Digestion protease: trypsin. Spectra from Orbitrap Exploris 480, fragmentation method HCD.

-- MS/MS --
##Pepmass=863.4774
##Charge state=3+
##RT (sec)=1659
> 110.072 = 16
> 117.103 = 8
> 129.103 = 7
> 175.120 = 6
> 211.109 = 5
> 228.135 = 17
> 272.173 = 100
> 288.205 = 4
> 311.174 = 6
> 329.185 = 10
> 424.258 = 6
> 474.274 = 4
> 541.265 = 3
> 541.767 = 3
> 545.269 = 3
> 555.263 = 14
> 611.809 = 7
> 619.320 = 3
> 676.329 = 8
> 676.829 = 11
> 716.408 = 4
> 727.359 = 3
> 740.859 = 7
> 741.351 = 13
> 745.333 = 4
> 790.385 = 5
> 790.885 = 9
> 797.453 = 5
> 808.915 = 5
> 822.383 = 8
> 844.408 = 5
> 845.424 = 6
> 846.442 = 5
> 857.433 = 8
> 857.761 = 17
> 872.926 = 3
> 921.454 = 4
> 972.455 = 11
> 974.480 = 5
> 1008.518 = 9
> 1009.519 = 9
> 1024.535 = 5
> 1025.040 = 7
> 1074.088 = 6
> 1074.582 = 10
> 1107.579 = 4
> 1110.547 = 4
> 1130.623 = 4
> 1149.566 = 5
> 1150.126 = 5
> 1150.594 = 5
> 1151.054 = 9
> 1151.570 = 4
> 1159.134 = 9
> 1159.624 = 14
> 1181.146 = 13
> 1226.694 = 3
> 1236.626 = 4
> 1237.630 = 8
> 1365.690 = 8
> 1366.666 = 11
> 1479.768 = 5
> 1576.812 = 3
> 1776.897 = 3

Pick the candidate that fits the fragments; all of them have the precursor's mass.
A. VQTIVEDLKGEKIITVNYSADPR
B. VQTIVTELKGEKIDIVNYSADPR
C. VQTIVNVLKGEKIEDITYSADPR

B = VQTIVTELKGEKIDIVNYSADPR.

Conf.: 0.99
Interpreted peaks: 175.120 y1, 211.109 b2-NH3, 228.135 b2, 272.173 y2, 311.174 b3-H2O, 329.185 b3, 424.258 b4-H2O, 545.269 y5, 822.383 y7, 921.454 y8, 1024.535 y18 2+, 1025.040 y18 2+ isotope, 1074.088 y19 2+, 1074.582 y19 2+ isotope, 1130.623 y20 2+, 1149.566 y10, 1150.126 b21-H2O 2+, 1150.594 b21-NH3 2+, 1159.134 b21 2+, 1181.146 y21 2+, 1576.812 y14
Probable co-eluting peptide: RAGEMEAVQHLEEVYENKGEIR [z=3] - 288.205 y2, 474.274 y4, 716.408 y6, 745.333 b7, 844.408 b8, 1008.518 y8, 1236.626 y10